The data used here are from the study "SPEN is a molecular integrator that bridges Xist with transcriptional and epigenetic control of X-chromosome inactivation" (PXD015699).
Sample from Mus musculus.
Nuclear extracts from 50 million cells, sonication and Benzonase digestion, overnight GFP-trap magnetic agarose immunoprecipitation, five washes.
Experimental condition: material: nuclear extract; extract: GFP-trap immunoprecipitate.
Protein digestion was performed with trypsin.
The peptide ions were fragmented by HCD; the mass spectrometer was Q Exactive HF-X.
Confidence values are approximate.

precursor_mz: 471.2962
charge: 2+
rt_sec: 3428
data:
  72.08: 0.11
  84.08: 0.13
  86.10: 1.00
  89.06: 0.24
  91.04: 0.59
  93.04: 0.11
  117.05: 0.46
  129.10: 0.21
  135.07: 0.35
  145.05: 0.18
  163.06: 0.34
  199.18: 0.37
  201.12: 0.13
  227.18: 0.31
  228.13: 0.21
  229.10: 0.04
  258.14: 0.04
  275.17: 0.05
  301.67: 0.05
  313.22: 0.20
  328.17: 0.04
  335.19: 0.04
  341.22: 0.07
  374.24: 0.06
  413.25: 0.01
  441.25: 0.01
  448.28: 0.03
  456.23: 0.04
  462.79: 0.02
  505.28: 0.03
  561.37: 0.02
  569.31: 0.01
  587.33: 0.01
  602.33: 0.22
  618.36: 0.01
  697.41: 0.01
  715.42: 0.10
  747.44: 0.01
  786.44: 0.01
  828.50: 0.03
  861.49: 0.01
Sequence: ILLPMVQK, probability 0.99
Modified residues: none
Elemental formula: C44H80N10O10S
Calculated mass: 940.5780 Da
Precursor mass error: -0.1 ppm
Matched intensity: 51%
Backbone bonds with an ion: 6 of 7
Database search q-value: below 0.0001
Source protein: DNA annealing helicase and endonuclease ZRANB3 (Zranb3, Q6NZP1)
Position in protein: 172-179
Protein's organism: Mus musculus
Neutral mass: 940.578 Da
Order not shown by the fragments: Q7-K8
Interpreted peaks: V immonium at 72.08 | K-NH3 immonium at 84.08 | L/I immonium at 86.10 | y1-H2O at 129.10 | a2 at 199.18 | b2 at 227.18 | int(VQ) at 228.13 | y2-NH3 at 258.14 | y2 at 275.17 | y5(2+) at 301.67 | int(PMV) at 328.17 | y3 at 374.24 | int(LPMV) at 441.25 | int(PMVQ) at 456.23 | prec-NH3(2+) at 462.79 | y4 at 505.28 | y5 at 602.33 | y6 at 715.42 | y7 at 828.50
Likely also present: LDIEHGEKVNWLLSTK [z=4] - y3 at 335.19 | y4 at 448.28 | y6 at 747.44 | y7 at 861.49